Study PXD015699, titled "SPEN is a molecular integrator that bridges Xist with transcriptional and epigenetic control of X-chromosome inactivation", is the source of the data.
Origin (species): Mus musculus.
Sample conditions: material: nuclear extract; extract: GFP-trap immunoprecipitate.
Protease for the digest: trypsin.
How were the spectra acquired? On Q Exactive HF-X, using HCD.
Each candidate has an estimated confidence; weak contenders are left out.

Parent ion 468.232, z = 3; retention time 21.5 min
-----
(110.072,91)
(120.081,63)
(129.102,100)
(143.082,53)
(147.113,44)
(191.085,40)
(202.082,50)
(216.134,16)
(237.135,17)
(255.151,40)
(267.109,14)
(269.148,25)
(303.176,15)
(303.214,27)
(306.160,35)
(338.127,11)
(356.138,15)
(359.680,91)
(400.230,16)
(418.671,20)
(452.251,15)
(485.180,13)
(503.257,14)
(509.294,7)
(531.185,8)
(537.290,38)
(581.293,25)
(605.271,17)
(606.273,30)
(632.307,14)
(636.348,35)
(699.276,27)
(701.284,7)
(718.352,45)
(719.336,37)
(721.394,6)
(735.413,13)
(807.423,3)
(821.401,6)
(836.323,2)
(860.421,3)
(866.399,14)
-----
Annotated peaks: 303.18 = y2, 503.26 = y4, 632.31 = y5, 719.34 = y6, 866.40 = y7, 400.23 = b4, 537.29 = b5, 269.15 = b5^2+, 606.27 = b11-NH3^2+, 509.29 = a5, 110.07 = H immonium, 120.08 = F immonium
Call: GRSVHFSEAEQR
Match probability: 0.99
Close rivals: n/a
Modifications: none; Chemical formula: C58H91N21O20; Calculated monoisotopic mass: 1401.6749 Da; Backbone bonds with an ion: 6 of 11; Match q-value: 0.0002; Protein match: DNA replication licensing factor MCM7 (Mcm7, Q61881); Protein positions: 672-683; Observed mass: 1401.674 Da; Residues the ladder does not order: G1-V4, A9-E10, Q11-R12